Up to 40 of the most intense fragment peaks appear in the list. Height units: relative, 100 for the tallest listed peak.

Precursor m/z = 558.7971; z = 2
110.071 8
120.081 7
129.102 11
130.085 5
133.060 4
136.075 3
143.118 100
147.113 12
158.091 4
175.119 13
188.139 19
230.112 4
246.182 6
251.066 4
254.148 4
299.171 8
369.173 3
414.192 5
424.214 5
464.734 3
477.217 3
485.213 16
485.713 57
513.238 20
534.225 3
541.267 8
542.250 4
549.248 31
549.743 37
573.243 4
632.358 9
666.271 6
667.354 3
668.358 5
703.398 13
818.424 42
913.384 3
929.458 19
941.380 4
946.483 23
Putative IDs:
  [+57.0215]-IQDAGTEVVK | 0.90
Elemental formula: C47H81N13O18; Error: -2.3 ppm; Cleavages seen: 7 of 9; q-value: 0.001; Organism: Scophthalmus maximus; Residues whose order the peaks leave open: T6-V8
Annotation: 147.113 y1+ | 246.182 y2+ | 632.358 y6+ | 703.398 y7+ | 818.424 y8+ | 946.483 y9+ | 299.171 b2+ | 414.192 b3+ | 542.250 b5+ | 129.102 y1-H2O+ | 130.085 y1-NH3+ | 929.458 y9-NH3+ | 464.734 y9-H2O++ | 143.118 a1+ | 230.112 internal AGT

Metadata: Derived from Scophthalmus maximus. enzyme=trypsin. Recorded with HCD fragmentation (instrument: Q Exactive HF).